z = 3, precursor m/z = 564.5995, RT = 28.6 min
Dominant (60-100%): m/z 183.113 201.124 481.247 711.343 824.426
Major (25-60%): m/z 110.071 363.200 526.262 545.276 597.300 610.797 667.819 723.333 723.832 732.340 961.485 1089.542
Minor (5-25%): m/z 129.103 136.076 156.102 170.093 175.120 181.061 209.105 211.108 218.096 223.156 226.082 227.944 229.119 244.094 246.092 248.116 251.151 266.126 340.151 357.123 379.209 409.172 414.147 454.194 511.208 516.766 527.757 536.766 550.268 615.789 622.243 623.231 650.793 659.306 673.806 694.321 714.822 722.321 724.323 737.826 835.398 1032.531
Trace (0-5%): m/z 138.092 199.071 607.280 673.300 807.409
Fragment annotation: 110.071 imm. H; 136.076 imm. Y; 175.120 y1; 201.124 a2; 209.105 internal AH; 211.108 b2-H2O; 218.096 internal NM-CO; 223.156 internal HL-CO; 226.082 internal EN-H2O; 229.119 b2; 244.094 internal EN; 246.092 internal NM; 251.151 internal HL; 266.126 internal GAH; 340.151 b3-H2O; 363.200 y3; 379.209 internal GAHL; 454.194 b4-H2O; 481.247 y8++; 516.766 y9++; 526.262 y4; 536.766 y10-NH3++; 545.276 y10++; 597.300 y5; 610.797 y11++; 659.306 y12-NH3++; 667.819 y12++; 694.321 y6-NH3; 711.343 y6; 723.333 y13-H2O++; 723.832 y13-NH3++; 732.340 y13++; 824.426 y7; 961.485 y8; 1032.531 y9; 1089.542 y10
Sequence: EVENMGAHLNAYSTR
Probability: 0.99
Molecular formula: C70H110N22O25S
Calculated mass: 1690.7733 Da
Precursor error: +2.0 ppm
Bonds covered: 12 of 14
Source protein: Cytochrome b-c1 complex subunit 1, mitochondrial (LOC101719627, G5AVL7)
Protein positions: 112-126
Protein's organism: Heterocephalus glaber

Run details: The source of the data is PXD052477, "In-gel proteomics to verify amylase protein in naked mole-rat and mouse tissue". The study's record names Mus musculus and Heterocephalus glaber. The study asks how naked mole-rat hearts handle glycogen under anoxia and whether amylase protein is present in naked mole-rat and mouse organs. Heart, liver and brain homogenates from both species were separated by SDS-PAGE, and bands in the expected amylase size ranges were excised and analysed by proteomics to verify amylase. Conditions of this sample: extract: in-gel tryptic digest. Proteolysis was carried out with trypsin. Peptides were fragmented with HCD and the spectra were recorded on Orbitrap Exploris 480.